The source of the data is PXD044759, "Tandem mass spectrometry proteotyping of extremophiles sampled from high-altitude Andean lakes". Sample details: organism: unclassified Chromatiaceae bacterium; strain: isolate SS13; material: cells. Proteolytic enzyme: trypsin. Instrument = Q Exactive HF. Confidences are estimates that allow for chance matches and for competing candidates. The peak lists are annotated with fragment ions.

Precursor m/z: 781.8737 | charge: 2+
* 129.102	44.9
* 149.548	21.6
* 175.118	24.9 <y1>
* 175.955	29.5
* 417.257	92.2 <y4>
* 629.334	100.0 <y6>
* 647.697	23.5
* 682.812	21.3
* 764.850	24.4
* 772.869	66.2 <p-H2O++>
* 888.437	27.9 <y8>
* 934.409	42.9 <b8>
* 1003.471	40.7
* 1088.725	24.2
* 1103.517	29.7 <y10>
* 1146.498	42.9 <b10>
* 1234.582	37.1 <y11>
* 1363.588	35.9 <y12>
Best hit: KAEMTNMQPDGKGR [very strong]
Mods: none; Matched intensity: 68%; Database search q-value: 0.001; Precursor neutral mass: 1561.733 Da